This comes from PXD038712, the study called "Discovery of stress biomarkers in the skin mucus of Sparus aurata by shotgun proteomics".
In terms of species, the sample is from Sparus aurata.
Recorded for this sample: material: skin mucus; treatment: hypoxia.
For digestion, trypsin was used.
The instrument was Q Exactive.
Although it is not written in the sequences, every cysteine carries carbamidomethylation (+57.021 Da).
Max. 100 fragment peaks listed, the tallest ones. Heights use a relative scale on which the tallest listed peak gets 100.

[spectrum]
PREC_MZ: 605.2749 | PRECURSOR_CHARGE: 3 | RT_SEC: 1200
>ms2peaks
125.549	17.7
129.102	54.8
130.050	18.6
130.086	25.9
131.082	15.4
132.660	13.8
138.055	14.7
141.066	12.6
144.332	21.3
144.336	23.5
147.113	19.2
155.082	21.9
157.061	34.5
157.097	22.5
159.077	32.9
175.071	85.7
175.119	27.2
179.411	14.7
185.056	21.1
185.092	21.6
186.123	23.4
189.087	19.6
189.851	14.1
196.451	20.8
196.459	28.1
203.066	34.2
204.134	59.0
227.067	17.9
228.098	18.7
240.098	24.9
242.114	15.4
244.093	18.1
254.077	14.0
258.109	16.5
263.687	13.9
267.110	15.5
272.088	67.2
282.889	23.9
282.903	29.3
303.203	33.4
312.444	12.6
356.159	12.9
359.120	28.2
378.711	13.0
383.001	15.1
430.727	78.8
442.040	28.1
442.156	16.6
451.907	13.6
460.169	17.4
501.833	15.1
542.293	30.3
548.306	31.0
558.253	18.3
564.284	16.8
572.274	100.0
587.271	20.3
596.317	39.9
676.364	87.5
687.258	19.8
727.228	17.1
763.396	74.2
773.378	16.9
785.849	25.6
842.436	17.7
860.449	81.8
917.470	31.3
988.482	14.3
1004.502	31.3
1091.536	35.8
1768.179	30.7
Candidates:
  DSSSTSSASSGPSAGGSTVGK, probability 0.99
Chemical formula: C69H116N22O35
Mass error: +3.0 ppm
Backbone bonds with an ion: 11 of 20
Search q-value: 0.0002
From protein: HECT domain containing 3 (HECTD3, A0A671WIB7)
Position in protein: 48-68
Species: Sparus aurata
Measured neutral mass: 1812.803 Da
Residues the ladder does not order: D1-S2, S3-A8, A14-G15, G16-T18
Interpreted peaks:
- y1, 147.113
- y2, 204.134
- y3, 303.203
- y6, 548.306
- y8, 676.364
- y9, 763.396
- y10, 860.449
- y10^2+, 430.727
- y11, 917.470
- y12, 1004.502
- y13, 1091.536
- b2, 203.066
- y1-H2O, 129.102
- y1-NH3, 130.086
- y2-H2O, 186.123
- y10-H2O, 842.436
- b2-H2O, 185.056
- b3-H2O, 272.088
- b4-H2O, 359.120
- b5-H2O, 460.169
- a2, 175.071
- SA-CO internal, 131.082
- SA-H2O internal, 141.066
- GP internal, 155.082
- VG internal, 157.097
- SA internal, 159.077
- PS internal, 185.092
- ST internal, 189.087
- SGP internal, 242.114